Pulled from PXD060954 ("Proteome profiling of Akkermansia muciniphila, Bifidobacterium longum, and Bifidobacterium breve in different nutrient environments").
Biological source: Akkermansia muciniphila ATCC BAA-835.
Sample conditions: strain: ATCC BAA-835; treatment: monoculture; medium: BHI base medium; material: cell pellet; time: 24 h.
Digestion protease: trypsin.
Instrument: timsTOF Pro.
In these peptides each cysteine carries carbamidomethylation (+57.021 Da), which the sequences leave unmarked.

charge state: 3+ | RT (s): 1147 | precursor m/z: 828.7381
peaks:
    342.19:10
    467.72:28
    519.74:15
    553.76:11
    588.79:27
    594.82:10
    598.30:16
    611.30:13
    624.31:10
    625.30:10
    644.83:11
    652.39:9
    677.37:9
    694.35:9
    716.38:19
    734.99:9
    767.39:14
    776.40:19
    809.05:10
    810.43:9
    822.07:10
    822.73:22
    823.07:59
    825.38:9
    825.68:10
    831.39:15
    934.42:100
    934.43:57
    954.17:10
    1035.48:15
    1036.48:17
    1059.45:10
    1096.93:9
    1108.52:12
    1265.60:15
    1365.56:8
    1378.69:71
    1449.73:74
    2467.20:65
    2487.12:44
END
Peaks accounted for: 467.72 y8++, 553.76 y10++, 588.79 b11-H2O++, 624.31 b12-H2O++, 822.73 precursor-H2O+++, 823.07 precursor-NH3+++, 934.43 y8, 1035.48 y9, 1036.48 y19++, 1265.60 b12, 1378.69 b13, 1449.73 b14
Likeliest peptide: KVQGGFVDFDTAIATPDAM[+15.9949]TEVR
Estimated probability: 60%
Neutral mass: 2483.192 Da